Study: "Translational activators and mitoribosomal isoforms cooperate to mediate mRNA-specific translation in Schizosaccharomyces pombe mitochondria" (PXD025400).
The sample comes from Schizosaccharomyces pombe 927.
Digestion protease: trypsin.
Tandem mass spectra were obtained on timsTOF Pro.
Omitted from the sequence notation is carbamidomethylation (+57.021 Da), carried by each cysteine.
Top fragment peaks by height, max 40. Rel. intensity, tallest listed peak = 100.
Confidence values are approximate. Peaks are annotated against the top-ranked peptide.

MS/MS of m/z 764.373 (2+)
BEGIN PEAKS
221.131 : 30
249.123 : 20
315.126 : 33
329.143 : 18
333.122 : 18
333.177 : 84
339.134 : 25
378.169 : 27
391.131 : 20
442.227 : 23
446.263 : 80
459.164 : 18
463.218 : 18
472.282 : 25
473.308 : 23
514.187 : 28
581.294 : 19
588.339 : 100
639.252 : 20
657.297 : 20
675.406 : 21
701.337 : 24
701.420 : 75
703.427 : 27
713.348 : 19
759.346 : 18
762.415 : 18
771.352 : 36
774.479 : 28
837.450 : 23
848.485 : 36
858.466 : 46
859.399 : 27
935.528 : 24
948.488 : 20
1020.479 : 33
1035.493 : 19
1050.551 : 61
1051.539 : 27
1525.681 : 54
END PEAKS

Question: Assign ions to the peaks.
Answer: 315.126: b(3); 329.143: int(DNV); 442.227: int(LDNV); 463.218: int(DSFL); 473.308: y(4); 588.339: y(5); 701.420: y(6); 848.485: y(7); 935.528: y(8); 1050.551: y(9)

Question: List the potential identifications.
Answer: GEQYDSFLDNVIK [very strong]

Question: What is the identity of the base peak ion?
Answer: m/z 588.339 is y(5): the last 5 residues (DNVIK), charge 1+.